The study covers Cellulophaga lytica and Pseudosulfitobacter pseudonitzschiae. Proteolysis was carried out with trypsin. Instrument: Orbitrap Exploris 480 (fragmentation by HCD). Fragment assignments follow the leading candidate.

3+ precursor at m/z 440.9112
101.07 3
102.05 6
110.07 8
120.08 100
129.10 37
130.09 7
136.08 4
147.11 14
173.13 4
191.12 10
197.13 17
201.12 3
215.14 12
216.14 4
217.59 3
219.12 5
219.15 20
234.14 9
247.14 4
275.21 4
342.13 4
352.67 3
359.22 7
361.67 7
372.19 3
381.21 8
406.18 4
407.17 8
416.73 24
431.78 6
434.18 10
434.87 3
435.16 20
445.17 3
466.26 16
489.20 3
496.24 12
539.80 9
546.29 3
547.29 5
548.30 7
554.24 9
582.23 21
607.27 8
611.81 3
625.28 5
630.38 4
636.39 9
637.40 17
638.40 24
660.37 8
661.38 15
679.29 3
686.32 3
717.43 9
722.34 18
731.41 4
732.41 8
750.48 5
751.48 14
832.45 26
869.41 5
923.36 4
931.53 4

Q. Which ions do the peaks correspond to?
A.
ion	m/z
y1	147.11
y2	275.21
y6	717.43
y6(2+)	359.22
y7	832.45
y7(2+)	416.73
y8	931.53
y8(2+)	466.26
y9(2+)	539.80
y1-H2O	129.10
y1-NH3	130.09
b3-H2O	372.19
a1	102.05
a2	215.14
int DSNQ	445.17
immonium Q	101.07
immonium F	120.08

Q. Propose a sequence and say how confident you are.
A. ELFVDSNQLKK
Confidence: 99%
Probably co-isolated: QDAHFPEDFSK, charge 3, m/z 440.87; its peaks: y2 234.14, y3 381.21, y4 496.24, y5 625.28, y6 722.34, y7 869.41